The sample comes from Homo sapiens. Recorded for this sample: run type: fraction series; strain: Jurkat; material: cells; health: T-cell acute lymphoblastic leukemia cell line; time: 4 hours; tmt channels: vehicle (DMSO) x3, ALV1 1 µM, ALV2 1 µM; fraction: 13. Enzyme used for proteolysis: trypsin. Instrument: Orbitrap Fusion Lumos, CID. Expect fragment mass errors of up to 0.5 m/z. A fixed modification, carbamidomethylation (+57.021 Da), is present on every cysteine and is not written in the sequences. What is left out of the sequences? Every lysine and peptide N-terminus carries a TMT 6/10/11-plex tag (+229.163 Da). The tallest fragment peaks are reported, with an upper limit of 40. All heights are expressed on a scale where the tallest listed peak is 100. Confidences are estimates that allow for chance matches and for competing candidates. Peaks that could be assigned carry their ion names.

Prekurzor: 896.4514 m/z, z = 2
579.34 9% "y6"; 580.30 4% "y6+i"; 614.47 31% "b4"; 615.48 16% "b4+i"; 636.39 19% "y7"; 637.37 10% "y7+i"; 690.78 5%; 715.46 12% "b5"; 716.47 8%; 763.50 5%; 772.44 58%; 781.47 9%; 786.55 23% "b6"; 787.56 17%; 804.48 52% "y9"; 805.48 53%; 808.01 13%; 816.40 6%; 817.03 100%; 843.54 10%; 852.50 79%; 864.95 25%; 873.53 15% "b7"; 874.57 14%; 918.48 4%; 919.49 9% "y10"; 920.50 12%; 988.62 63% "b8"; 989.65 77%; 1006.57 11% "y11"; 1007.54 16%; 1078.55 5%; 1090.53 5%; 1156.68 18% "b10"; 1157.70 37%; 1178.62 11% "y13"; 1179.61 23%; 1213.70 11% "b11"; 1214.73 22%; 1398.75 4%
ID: TSPVTASDPAGPSYAAA (90%)
Matched intensity: 34%
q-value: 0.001
Source protein: DNA repair protein XRCC1 (XRCC1, P18887)
Protein's organism: Homo sapiens
Neutral mass: 1790.888 Da
Peptide ends: one end was not made by the enzyme
Order taken from the database: T1-V4, P9-A10, P12-A17